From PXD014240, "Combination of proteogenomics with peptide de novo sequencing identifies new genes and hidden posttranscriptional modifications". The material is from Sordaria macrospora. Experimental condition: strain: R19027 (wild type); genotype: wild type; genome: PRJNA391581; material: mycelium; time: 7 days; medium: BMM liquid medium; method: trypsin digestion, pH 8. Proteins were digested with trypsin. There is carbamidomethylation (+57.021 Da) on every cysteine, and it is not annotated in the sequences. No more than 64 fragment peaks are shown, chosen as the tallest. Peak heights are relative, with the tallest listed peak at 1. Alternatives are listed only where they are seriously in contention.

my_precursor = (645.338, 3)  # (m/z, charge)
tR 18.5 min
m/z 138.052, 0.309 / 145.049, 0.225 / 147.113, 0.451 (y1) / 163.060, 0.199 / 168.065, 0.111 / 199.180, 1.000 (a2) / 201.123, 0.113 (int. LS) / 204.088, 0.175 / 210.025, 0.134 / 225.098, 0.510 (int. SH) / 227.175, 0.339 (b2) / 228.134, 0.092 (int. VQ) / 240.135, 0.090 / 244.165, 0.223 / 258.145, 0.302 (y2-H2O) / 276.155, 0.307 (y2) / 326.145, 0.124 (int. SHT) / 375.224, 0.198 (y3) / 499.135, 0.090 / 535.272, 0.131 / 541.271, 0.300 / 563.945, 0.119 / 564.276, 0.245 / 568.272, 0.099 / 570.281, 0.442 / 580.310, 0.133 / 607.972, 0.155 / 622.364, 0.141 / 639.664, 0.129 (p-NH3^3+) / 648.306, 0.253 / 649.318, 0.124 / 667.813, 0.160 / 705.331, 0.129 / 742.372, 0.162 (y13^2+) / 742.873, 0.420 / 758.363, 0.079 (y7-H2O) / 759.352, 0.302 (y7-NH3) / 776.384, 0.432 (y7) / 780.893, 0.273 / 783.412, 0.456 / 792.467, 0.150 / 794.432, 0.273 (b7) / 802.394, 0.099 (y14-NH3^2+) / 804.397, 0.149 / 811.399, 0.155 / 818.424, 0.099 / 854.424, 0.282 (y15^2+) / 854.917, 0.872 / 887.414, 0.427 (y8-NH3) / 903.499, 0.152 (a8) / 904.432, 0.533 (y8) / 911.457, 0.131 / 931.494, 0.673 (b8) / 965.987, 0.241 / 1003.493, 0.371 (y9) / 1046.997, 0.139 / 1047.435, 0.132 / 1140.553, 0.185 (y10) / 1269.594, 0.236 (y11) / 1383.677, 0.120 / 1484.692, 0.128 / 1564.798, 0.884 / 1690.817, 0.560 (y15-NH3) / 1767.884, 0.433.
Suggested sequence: ILSHTIEHVQQSGEVEK [very strong, 99%]
Mods: none
Elemental formula: C83H136N24O29
Calculated monoisotopic mass: 1932.9905 Da
Matched intensity: 49%
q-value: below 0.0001
From protein: Chromosome transmission fidelity protein 4 (SMACR_00006, A0A8S8ZKU1)
Residues: 287-303
Taxon: Sordaria macrospora
Measured neutral mass: 1932.992 Da
Stretches of unproven order: S3-H4, T5-I6, Q11-E14